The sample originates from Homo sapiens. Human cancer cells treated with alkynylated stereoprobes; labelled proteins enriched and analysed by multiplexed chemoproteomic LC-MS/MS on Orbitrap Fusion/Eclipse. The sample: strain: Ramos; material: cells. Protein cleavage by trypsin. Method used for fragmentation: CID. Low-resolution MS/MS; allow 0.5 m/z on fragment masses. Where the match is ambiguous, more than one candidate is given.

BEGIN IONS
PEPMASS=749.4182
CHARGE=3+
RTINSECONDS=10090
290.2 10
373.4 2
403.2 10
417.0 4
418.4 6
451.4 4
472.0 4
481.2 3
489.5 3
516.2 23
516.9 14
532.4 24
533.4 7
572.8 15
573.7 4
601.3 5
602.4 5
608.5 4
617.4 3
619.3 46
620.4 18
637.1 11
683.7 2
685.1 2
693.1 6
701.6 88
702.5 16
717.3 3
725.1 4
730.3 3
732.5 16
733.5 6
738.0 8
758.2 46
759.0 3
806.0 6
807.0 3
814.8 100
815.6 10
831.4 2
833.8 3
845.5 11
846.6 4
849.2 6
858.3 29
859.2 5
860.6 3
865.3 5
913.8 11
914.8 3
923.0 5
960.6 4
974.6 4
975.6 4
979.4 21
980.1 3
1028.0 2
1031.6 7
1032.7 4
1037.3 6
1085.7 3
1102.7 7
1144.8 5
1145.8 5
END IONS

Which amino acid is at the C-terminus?
Residue: arginine (R).

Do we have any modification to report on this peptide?
Yes. Modification entry: a TMTpro tag on the N-terminus.

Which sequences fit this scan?
[TMTpro]-LAQQSQALQELISELDR
Confidence: 99%
Close rivals: -

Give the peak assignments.
290.2: y2
403.2: y3
418.4: b1
489.5: b2
532.4: y4
533.4: y4 13C
572.8: b8^2
601.3: y5-H2O
608.5: y10^2
617.4: b3
619.3: y5
620.4: y5 13C
637.1: b9^2
701.6: b10^2
732.5: y6
733.5: y6 13C
758.2: b11^2
814.8: b12^2
845.5: y7
846.6: y7 13C
858.3: b13^2
913.8: b14-H2O^2
960.6: b6
974.6: y8
979.4: b15^2
1031.6: b7
1032.7: b7 13C
1102.7: y9
1144.8: b8
1145.8: b8 13C

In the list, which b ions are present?
b1, b2, b3, b6, b7, b8, b9, b10, b11, b12, b13 and b15.

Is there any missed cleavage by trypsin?
None were missed.